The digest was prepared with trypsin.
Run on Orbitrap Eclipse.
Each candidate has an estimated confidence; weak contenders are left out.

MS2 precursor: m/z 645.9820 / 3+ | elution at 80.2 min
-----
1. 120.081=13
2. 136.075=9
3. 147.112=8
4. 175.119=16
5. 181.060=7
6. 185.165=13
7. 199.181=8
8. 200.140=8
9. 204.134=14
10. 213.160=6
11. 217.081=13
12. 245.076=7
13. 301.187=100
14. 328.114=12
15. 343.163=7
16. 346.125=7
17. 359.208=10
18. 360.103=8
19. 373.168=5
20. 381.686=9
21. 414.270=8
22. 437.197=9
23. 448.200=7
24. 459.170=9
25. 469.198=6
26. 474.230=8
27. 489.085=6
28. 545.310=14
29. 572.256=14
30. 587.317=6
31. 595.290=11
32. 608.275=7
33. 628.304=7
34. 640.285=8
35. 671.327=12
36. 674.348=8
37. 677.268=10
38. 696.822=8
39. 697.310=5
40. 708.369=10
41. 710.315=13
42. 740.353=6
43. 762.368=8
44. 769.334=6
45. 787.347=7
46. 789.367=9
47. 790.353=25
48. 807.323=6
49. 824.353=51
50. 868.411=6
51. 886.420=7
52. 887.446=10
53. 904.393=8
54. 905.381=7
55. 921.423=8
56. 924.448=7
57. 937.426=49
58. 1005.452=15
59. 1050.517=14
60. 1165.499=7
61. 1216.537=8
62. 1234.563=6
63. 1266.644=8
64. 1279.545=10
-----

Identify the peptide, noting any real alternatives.
VIDDEVSQIINDQYER (high, 99%)

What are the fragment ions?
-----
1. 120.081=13 unknown
2. 136.075=9 imm Y
3. 147.112=8 unknown
4. 175.119=16 y1
5. 181.060=7 unknown
6. 185.165=13 a2
7. 199.181=8 unknown
8. 200.140=8 unknown
9. 204.134=14 unknown
10. 213.160=6 b2
11. 217.081=13 unknown
12. 245.076=7 unknown
13. 301.187=100 unknown
14. 328.114=12 unknown
15. 343.163=7 internal IND
16. 346.125=7 unknown
17. 359.208=10 unknown
18. 360.103=8 internal DDE
19. 373.168=5 unknown
20. 381.686=9 unknown
21. 414.270=8 unknown
22. 437.197=9 unknown
23. 448.200=7 unknown
24. 459.170=9 internal DDEV
25. 469.198=6 unknown
26. 474.230=8 unknown
27. 489.085=6 unknown
28. 545.310=14 unknown
29. 572.256=14 b5
30. 587.317=6 unknown
31. 595.290=11 y4
32. 608.275=7 unknown
33. 628.304=7 unknown
34. 640.285=8 unknown
35. 671.327=12 b6
36. 674.348=8 unknown
37. 677.268=10 unknown
38. 696.822=8 unknown
39. 697.310=5 unknown
40. 708.369=10 unknown
41. 710.315=13 y5
42. 740.353=6 b7-H2O
43. 762.368=8 unknown
44. 769.334=6 unknown
45. 787.347=7 unknown
46. 789.367=9 unknown
47. 790.353=25 unknown
48. 807.323=6 y6-NH3
49. 824.353=51 y6
50. 868.411=6 b8-H2O
51. 886.420=7 b8
52. 887.446=10 unknown
53. 904.393=8 unknown
54. 905.381=7 unknown
55. 921.423=8 unknown
56. 924.448=7 unknown
57. 937.426=49 y7
58. 1005.452=15 unknown
59. 1050.517=14 y8
60. 1165.499=7 unknown
61. 1216.537=8 unknown
62. 1234.563=6 unknown
63. 1266.644=8 unknown
64. 1279.545=10 unknown
-----
Probably mixed in: FYHNDLM(+15.99)LDNIMIPGK (3+, m/z 646.32): y1 (147.112), y2 (204.134), y3 (301.187), y4 (414.270), b3 (448.200), y5 (545.310), b5 (677.268), b6 (790.353), b9 (1165.499), b10 (1279.545)